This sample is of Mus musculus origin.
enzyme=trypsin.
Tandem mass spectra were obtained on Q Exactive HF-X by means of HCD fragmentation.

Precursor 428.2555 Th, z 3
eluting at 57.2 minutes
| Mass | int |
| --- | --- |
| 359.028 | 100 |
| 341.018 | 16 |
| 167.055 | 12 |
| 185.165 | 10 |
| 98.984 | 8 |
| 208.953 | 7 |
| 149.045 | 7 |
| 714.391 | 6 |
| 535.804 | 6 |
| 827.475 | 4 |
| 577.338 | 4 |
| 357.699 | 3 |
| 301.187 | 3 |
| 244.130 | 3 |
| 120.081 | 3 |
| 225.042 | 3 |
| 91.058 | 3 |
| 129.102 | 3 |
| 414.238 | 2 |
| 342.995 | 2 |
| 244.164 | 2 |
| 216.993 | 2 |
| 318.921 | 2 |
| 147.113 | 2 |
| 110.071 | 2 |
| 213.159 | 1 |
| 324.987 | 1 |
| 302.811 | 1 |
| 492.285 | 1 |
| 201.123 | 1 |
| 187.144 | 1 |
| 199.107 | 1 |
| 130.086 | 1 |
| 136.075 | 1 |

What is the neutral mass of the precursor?
Neutral mass = 3 × (m/z − 1.00728) = 1281.745 Da.

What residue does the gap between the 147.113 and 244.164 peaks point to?
Subtraction gives 97.051, which matches the residue mass of proline (P) (97.053).

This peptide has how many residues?
12 residues in total.

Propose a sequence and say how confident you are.
VLSGVLHYLGPK
Match probability: 99%
Not ruled out: none found

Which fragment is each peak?
110.071 [immonium H], 129.102 [y1-H2O], 130.086 [y1-NH3], 136.075 [immonium Y], 147.113 [y1], 185.165 [a2], 213.159 [b2], 244.130 [internal SGV], 244.164 [y2], 301.187 [y3], 357.699 [y6++], 414.238 [y7++], 492.285 [y9++], 535.804 [y10++], 577.338 [y5], 714.391 [y6], 827.475 [y7]

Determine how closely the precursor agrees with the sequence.
Calculation gives m/z 428.2554, hence an error of +0.1 ppm.

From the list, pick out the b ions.
b2.

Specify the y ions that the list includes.
y1, y2, y3, y5, y6, y7, y9 and y10.

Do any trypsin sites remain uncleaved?
None were missed.